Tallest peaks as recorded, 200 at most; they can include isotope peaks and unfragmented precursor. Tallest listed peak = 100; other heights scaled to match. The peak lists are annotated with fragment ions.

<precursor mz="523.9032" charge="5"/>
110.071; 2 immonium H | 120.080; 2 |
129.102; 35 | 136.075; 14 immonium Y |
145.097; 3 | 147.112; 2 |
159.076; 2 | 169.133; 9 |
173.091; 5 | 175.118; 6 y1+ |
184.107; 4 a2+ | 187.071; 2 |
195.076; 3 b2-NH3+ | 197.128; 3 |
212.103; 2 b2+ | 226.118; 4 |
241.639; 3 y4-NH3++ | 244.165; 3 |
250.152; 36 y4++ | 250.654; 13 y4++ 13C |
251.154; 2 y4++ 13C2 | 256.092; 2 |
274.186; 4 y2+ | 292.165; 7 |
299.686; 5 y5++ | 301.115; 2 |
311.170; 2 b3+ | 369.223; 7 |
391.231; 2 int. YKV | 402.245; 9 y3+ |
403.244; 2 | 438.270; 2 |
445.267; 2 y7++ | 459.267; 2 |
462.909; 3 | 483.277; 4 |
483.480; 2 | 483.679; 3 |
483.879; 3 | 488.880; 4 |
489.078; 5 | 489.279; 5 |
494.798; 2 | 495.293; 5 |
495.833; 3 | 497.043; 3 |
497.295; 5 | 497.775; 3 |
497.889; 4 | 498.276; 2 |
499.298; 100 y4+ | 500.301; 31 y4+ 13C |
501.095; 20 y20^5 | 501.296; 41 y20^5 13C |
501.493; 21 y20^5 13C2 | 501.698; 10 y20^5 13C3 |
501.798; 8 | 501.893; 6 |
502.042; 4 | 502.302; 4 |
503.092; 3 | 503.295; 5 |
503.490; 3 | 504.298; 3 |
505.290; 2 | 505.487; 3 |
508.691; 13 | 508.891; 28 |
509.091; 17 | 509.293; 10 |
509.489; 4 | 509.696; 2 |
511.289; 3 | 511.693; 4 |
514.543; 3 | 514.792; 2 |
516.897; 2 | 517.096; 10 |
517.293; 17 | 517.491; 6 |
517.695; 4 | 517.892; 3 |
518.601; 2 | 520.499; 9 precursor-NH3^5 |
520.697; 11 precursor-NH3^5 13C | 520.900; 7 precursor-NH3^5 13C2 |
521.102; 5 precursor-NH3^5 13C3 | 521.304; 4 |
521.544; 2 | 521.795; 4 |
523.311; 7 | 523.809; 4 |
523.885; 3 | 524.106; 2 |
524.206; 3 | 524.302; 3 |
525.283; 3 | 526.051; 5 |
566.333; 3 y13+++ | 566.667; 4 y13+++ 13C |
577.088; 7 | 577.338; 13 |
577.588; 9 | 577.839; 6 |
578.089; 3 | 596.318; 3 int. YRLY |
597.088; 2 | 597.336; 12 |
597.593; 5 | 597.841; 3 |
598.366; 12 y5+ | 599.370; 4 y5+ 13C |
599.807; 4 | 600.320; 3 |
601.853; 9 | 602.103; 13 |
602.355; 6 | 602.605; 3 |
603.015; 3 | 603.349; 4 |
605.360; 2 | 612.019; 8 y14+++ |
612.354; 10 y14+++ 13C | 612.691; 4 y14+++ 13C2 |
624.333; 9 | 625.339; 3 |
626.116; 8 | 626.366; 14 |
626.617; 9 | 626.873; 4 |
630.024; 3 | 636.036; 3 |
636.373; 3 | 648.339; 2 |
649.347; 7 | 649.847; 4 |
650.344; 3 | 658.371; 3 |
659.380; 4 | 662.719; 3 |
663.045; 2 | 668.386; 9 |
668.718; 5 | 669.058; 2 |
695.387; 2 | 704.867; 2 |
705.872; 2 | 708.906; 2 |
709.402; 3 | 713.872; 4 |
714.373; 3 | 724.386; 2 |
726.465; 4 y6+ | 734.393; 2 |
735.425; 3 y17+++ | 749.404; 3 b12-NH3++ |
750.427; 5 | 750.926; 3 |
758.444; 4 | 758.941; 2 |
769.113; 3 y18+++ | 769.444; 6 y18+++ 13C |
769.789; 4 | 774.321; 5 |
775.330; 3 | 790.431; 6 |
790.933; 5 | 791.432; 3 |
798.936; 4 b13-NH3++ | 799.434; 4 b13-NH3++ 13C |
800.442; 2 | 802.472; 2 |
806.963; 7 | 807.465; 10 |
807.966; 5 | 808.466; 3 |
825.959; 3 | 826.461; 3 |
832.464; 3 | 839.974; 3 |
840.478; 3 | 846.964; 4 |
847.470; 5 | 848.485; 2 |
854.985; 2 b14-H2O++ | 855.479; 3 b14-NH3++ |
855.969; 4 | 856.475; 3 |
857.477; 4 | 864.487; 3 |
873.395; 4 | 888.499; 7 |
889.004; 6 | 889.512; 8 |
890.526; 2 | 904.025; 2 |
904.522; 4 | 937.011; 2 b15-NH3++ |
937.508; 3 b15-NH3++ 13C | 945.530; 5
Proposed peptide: NPVTNKKHYRLYVIYKVPQVR
Probability correct: 99%
Elemental formula: C122H195N35O29
Calculated mass: 2614.4860 Da
Precursor mass error: -2.4 ppm
Bond coverage: 13 of 20
Order not shown by the fragments: N5-K7, Y9-I14

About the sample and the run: The biological source of the sample is Homo sapiens. The digest was prepared with trypsin. Spectra were acquired by HCD fragmentation.